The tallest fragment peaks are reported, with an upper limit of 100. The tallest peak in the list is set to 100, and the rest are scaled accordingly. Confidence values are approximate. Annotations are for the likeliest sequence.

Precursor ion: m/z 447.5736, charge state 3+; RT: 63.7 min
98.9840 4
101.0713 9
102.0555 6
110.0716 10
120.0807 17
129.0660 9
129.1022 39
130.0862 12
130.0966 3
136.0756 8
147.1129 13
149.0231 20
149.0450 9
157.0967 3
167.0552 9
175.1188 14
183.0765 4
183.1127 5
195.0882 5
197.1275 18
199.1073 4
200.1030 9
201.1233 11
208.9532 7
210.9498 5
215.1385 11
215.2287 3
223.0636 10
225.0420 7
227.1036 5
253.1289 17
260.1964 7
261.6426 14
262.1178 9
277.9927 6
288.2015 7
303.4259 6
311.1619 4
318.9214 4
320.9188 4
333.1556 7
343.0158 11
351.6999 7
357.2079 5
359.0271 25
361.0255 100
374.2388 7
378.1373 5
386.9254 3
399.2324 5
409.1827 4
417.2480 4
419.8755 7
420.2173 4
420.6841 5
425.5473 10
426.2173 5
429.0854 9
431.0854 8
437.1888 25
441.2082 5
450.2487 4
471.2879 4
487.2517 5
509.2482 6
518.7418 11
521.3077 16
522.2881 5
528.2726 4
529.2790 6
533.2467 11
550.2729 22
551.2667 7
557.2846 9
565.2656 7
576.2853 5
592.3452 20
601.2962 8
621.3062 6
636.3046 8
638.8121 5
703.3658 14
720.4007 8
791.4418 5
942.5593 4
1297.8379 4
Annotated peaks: imm Q (101.0713) | imm H (110.0716) | imm F (120.0807) | y1-H2O (129.1022) | y1-NH3 (130.0862) | y1 (147.1129) | b2 (195.0882) | y2 (260.1964) | b7++ (311.1619) | int(AFN) (333.1556) | y3 (374.2388) | b5 (437.1888) | y4 (521.3077) | b6-NH3 (533.2467) | b6 (550.2729) | y5 (592.3452) | b7 (621.3062) | y6 (720.4007) | y7 (791.4418)
ID: GHANGLAQAFNLK
ID confidence: almost certain, 99%
Formula: C59H93N19O17
Calculated mass: 1339.6997 Da
Precursor error: -0.5 ppm
Backbone bonds with an ion: 9 of 12
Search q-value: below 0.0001
Protein: N-acetylmuramoyl-L-alanine amidase (BATR1942_06515, A0ABM5LWM4)
Protein's organism: Bacillus atrophaeus
Observed mass: 1339.699 Da

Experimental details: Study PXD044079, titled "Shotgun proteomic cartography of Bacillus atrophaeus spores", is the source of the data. The sample was taken from Bacillus atrophaeus ATCC 9372. The sample: strain: ATCC 9372; material: spores; extract: SDS-PAGE single band, trypsin digest. Digestion was done with trypsin. Tandem mass spectra were obtained on Q Exactive HF.